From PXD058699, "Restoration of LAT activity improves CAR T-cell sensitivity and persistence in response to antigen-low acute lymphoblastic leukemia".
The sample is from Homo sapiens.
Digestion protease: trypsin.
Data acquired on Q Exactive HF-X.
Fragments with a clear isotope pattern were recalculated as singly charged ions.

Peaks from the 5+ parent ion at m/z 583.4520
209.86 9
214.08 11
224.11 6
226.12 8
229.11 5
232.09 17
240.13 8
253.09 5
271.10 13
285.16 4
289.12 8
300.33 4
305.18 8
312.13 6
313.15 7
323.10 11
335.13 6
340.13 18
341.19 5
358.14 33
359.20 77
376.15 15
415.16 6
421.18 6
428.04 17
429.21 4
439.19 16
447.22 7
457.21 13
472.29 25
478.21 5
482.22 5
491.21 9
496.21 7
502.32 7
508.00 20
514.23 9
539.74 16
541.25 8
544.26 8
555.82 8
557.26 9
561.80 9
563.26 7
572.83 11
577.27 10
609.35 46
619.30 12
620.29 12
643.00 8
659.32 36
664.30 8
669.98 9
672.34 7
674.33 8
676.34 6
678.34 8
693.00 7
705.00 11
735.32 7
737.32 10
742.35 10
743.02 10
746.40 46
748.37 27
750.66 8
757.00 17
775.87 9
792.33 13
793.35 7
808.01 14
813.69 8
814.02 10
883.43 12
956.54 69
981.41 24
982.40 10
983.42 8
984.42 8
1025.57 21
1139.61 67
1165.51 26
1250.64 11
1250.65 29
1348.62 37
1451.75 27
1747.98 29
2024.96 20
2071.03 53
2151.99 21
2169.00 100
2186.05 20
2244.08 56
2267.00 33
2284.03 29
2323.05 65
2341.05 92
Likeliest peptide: SGSGSVGN(+0.98)GS(+79.97)SRYSPSQNS(+79.97)PIHHIPSR (highly likely, 90%)
Mods: deamidation on N8, phosphorylation on S10 and phosphorylation on S19; Formula: C113H179N39O48P2; Precursor mass error: -0.1 ppm; Protein match: Bcl-2-associated transcription factor 1 (BCLAF1, Q9NYF8); Taxon: Homo sapiens; Order not shown by the fragments: S1-S3, G7-N8, S10-Q17, N18-S19, P20-I21, P25-R27
Peaks accounted for: 2169.00 -> y19-H3PO4+; 2341.05 -> y21-H3PO4+; 359.20 -> y3+; 956.54 -> y8+; 1139.61 -> y10-H3PO4+; 746.40 -> y6+; 609.35 -> y5+; 1348.62 -> y11-NH3+; 358.14 -> b5-H2O+; 2267.00 -> y19+; 2284.03 -> y20-H3PO4+; 1451.75 -> y13-H3PO4+; 472.29 -> y4+; 1025.57 -> y9-H3PO4+; 2024.96 -> y17-H2O+; 232.09 -> b3+; 376.15 -> b5+; 271.10 -> b4-H2O+; 457.21 -> b6-H2O+; 619.30 -> y10++; 214.08 -> b3-H2O+; 737.32 -> y18+++; 514.23 -> b7-H2O+; 289.12 -> b4+; 305.18 -> y5++; 674.33 -> y11-H2O++; 813.69 -> y21+++; 313.15 -> int(PSQ); 341.19 -> y3-H2O+